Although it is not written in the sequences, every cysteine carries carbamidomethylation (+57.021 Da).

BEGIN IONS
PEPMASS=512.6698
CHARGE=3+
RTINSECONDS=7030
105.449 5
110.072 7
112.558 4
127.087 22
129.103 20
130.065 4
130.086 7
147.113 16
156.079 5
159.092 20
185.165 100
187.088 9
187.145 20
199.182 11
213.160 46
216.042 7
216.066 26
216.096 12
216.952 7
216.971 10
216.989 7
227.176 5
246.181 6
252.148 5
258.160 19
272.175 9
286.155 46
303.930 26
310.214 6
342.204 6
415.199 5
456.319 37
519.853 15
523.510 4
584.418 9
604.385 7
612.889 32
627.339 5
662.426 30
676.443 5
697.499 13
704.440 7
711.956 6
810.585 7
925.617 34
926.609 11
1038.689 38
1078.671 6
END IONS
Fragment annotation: 147.113 y1 +K, 246.181 y2 +V, 456.319 y4 +PI, 584.418 y5 +K, 697.499 y6 +L, 810.585 y7 +L, 925.617 y8 +D, 1038.689 y9 +L, 519.853 y9^2, 612.889 y10^2 +W, 662.426 y11^2 +V, 711.956 y12^2 +V, 213.160 b2 +IV, 129.103 y1-H2O, 130.086 y1-NH3, 604.385 y10-NH3^2, 185.165 a2, 199.182 internal LL-CO, 227.176 internal LL, 258.160 internal VW-CO, 286.155 internal VW, 310.214 internal PIV, 342.204 internal LDL, 415.199 internal WLD, 159.092 W immonium
Interpretation: IVVWLDLLKPIVK
Probability: 99%
Formula: C77H130N16O16 | Precursor mass error: +1.6 ppm | Explained intensity: 71% | Source protein: FERM, ARHGEF and pleckstrin domain-containing protein 1 (Farp1, F8VPU2) | Order not fixed by the main ion series: P10-I11

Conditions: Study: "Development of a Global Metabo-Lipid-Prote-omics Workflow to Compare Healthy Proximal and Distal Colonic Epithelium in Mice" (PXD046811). Derived from Mus musculus. Sample conditions: genotype: wild type; health: healthy. Proteins were digested with trypsin. The fragmentation method was HCD, and the measurements were made on Q Exactive HF-X.